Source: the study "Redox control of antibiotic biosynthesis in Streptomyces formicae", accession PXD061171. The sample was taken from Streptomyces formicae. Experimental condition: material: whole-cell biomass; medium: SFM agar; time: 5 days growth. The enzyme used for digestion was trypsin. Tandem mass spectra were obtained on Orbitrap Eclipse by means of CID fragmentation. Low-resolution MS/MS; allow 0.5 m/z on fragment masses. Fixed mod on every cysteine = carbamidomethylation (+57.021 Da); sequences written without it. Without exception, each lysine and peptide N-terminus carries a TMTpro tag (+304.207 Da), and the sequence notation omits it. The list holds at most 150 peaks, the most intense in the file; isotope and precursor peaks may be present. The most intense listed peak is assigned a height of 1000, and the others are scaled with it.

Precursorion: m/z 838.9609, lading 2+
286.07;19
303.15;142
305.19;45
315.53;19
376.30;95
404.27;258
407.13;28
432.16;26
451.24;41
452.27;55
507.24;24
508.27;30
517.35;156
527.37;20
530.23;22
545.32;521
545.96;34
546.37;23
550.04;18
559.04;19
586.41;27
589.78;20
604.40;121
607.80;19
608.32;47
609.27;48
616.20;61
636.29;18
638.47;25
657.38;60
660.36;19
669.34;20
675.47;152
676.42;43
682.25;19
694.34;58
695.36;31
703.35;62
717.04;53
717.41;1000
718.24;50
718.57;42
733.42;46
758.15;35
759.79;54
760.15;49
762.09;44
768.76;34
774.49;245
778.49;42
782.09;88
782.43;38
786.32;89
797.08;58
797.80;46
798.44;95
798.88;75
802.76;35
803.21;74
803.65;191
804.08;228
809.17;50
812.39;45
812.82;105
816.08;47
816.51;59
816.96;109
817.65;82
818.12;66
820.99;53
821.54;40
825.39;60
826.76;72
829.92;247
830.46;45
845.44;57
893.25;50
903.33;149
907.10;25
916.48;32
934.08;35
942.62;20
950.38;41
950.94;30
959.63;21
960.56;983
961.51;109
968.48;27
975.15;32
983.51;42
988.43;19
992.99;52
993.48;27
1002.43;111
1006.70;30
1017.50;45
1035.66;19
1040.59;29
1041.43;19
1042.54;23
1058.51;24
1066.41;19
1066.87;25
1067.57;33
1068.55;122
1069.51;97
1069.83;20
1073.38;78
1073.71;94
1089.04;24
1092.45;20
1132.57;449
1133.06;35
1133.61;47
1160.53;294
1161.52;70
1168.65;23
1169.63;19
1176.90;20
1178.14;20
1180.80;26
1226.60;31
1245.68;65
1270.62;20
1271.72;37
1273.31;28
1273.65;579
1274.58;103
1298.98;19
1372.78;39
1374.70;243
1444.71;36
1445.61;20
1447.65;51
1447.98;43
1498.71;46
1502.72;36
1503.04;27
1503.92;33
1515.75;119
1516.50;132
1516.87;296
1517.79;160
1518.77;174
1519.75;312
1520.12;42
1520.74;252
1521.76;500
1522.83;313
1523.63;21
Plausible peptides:
- VLSAVADGDLEQR, probability 99%
Modifications: only the fixed ones | Chemical formula: C65[13C]7H122N18[15N]2O25 | Cleavages seen: 12 of 12 | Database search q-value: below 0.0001 | Species: Streptomyces formicae | Observed mass: 1675.907 Da | Residues the ladder does not order: none
Matched peaks: [(303.15, "y2"), (376.30, "a1"), (404.27, "b1"), (432.16, "y3"), (517.35, "b2"), (545.32, "y4"), (586.41, "b3-H2O"), (604.40, "b3"), (657.38, "b4-H2O"), (660.36, "y5"), (675.47, "b4"), (676.42, "b4+i"), (717.41, "y6"), (718.24, "y6+i"), (774.49, "b5"), (829.92, "parent-H2O^2"), (845.44, "b6"), (903.33, "y8"), (960.56, "b7"), (961.51, "b7+i"), (1002.43, "y9"), (1017.50, "b8"), (1132.57, "b9"), (1160.53, "y11"), (1161.52, "y11+i"), (1245.68, "b10"), (1273.65, "y12"), (1274.58, "y12+i"), (1374.70, "b11"), (1502.72, "b12")]